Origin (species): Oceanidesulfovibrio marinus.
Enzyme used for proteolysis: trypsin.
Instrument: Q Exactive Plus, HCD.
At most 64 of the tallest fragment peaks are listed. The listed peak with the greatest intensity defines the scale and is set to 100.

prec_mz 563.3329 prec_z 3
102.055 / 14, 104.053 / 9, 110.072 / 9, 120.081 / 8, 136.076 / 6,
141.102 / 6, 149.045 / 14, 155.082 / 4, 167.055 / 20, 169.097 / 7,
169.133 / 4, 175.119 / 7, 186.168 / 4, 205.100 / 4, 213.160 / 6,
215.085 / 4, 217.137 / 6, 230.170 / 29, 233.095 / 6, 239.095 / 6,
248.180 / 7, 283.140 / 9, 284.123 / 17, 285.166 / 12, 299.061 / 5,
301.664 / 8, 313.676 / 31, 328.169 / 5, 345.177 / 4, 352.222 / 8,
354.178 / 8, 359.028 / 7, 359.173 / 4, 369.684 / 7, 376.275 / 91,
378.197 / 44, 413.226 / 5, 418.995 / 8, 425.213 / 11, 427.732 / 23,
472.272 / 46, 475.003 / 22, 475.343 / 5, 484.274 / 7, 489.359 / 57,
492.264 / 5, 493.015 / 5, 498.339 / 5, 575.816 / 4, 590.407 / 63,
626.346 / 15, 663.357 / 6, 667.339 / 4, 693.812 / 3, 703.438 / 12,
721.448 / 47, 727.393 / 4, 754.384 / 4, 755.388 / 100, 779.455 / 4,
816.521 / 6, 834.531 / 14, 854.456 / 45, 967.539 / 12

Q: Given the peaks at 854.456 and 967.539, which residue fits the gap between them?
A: Delta = 113.083; match: leucine or isoleucine (L/I) (residue mass 113.084).

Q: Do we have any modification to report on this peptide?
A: Yes; a TMT 6/10/11-plex tag on the N-terminus and a TMT 6/10/11-plex tag on K12.

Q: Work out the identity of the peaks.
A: 376.28 y_1+ +K(+229.16), 489.36 y_2+ +L, 590.41 y_3+ +T, 721.45 y_4+ +M, 834.53 y_5+ +L, 472.27 b_3+ +(+229.16)-GAN, 626.35 b_5+ +PG, 755.39 b_6+ +E, 854.46 b_7+ +V, 967.54 b_8+ +L, 703.44 y_4-H2O+, 352.22 y_4-H2O++, 816.52 y_5-H2O+, 727.39 a_6+, 155.08 internal PG, 205.10 internal MT-CO, 213.16 internal VL, 215.09 internal MT-H2O, 233.10 internal MT, 283.14 internal ANP, 284.12 internal PGE, 102.06 Imm-E, 104.05 Imm-M, 230.17 whole tag

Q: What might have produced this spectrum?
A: (+229.16)-GANPGEVLMTLK(+229.16)
Chance of being right: 99%

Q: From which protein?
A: 4Fe-4S dicluster domain-containing protein (DQK91_16385, A0A6P1ZD44), residues 79 to 90.

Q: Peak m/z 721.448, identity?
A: The signal at m/z 721.448 is annotated y_4+: the last 4 residues (MTLK), charge 1+.

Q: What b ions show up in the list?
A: b3, b5, b6, b7 and b8.